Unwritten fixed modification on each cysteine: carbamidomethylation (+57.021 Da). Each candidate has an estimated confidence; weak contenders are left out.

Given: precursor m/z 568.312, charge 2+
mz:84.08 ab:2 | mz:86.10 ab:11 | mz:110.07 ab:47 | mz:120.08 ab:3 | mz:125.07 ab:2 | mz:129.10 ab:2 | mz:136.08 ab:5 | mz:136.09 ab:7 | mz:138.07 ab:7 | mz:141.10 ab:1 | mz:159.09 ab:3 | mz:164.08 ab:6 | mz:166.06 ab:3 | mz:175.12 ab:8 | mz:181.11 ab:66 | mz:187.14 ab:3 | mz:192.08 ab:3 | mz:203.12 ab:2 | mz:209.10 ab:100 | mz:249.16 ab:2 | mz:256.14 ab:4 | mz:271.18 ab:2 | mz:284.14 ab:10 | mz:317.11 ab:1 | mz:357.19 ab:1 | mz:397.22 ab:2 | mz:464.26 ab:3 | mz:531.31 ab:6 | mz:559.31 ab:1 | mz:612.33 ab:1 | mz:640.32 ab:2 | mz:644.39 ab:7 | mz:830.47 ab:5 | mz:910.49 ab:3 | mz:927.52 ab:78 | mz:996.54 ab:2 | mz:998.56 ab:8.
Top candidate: HAPWIGWIR
Chance of being right: 99%
Share of listed intensity explained: 88%
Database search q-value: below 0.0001
Protein: Membrane protein insertase YidC (yidC, A1B0E4)
Measured neutral mass: 1134.609 Da
Explained peaks:
mz:84.08 ab:2 [?] | mz:86.10 ab:11 [L/I immonium] | mz:110.07 ab:47 [H immonium] | mz:120.08 ab:3 [?] | mz:125.07 ab:2 [?] | mz:129.10 ab:2 [?] | mz:136.08 ab:5 [?] | mz:136.09 ab:7 [?] | mz:138.07 ab:7 [?] | mz:141.10 ab:1 [?] | mz:159.09 ab:3 [W immonium] | mz:164.08 ab:6 [?] | mz:166.06 ab:3 [?] | mz:175.12 ab:8 [y1] | mz:181.11 ab:66 [a2] | mz:187.14 ab:3 [?] | mz:192.08 ab:3 [?] | mz:203.12 ab:2 [?] | mz:209.10 ab:100 [b2] | mz:249.16 ab:2 [?] | mz:256.14 ab:4 [int(PW-CO)] | mz:271.18 ab:2 [y2-NH3] | mz:284.14 ab:10 [int(PW)] | mz:317.11 ab:1 [?] | mz:357.19 ab:1 [int(WIG)] | mz:397.22 ab:2 [int(PWI)] | mz:464.26 ab:3 [y7++] | mz:531.31 ab:6 [y4] | mz:559.31 ab:1 [precursor-H2O++] | mz:612.33 ab:1 [?] | mz:640.32 ab:2 [int(PWIGW)] | mz:644.39 ab:7 [y5] | mz:830.47 ab:5 [y6] | mz:910.49 ab:3 [y7-NH3] | mz:927.52 ab:78 [y7] | mz:996.54 ab:2 [?] | mz:998.56 ab:8 [y8].

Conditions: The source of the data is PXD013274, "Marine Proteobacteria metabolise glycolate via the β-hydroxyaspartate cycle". This sample is of Paracoccus denitrificans PD1222 origin. The peptides come from proteins digested with trypsin. MS/MS acquired on Q Exactive.